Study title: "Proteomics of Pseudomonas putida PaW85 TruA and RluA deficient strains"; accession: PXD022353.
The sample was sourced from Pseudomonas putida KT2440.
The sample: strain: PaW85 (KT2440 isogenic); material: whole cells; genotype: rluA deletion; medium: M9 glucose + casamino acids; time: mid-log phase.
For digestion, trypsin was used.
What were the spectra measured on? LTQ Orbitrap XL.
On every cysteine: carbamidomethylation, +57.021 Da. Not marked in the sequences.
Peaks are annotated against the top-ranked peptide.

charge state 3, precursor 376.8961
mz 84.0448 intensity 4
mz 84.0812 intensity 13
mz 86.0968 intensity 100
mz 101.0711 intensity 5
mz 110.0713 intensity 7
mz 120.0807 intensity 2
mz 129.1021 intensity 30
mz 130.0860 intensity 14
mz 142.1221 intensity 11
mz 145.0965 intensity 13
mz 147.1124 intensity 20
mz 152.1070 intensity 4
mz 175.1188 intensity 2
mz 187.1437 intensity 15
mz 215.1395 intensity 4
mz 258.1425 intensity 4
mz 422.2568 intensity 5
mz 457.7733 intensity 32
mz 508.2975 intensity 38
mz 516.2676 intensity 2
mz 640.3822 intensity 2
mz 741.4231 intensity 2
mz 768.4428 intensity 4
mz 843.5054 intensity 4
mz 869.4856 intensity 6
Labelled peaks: y1 +K (147.11), y7 (843.51), y7^2+ (422.26), y8^2+ +A (457.77), y9^2+ +T (508.30), b2 +LT (215.14), b7 (741.42), y1-H2O (129.10), y1-NH3 (130.09), y2-NH3 (258.14), a2 (187.14), imm(E-H2O) (84.04), imm(K-NH3) (84.08), imm(L/I) (86.10), imm(Q) (101.07)
Best hit: LTAGLREIQK
Confidence: confident
Precursor mass error: +0.2 ppm | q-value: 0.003 | Protein: 5-aminovalerate aminotransferase DavT (davT, Q88RB9) | Residues: 332-341 | Measured neutral mass: 1127.666 Da | Order not fixed by the main ion series: G4-E7, I8-Q9